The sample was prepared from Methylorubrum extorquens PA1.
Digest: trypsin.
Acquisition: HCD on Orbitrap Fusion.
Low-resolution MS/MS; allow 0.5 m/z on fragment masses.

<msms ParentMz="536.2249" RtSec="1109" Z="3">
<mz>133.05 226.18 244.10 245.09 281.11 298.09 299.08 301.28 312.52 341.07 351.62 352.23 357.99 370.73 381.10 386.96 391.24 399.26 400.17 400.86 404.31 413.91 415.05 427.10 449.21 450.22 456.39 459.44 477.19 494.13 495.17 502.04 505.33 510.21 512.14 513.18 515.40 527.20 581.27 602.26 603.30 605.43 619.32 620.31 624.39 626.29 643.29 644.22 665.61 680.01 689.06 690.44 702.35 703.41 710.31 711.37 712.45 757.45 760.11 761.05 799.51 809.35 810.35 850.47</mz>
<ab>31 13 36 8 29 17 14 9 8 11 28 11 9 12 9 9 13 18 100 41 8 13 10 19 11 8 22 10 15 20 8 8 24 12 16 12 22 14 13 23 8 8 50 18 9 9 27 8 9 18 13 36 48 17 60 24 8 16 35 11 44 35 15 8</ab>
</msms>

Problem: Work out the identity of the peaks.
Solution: 244.10 y2 +PK, 404.31 y3 +C[Carbamidomethyl], 505.33 y4 +T, 619.32 y5 +N, 690.44 y6 +A, 850.47 y7 +C[Carbamidomethyl], 298.09 b2 +C[Carbamidomethyl]H, 399.26 b3 +T, 512.14 b4 +I, 643.29 b5 +M, 757.45 b6 +N, 459.44 b7++ +C[Carbamidomethyl], 226.18 y2-H2O, 381.10 b3-H2O, 133.05 a1, 602.26 b10++ or y5-NH3, 620.31 y5 isotope, 644.22 b5 isotope

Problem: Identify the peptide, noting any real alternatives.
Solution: C[Carbamidomethyl]HTIMNC[Carbamidomethyl]ANTC[Carbamidomethyl]PK, near certain

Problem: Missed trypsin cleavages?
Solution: The peptide contains none.

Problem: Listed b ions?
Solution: b2, b3, b4, b5, b6 and b7.

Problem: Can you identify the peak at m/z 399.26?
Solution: Identity of m/z 399.26: b3 - the first 3 residues (CHT), charge 1+.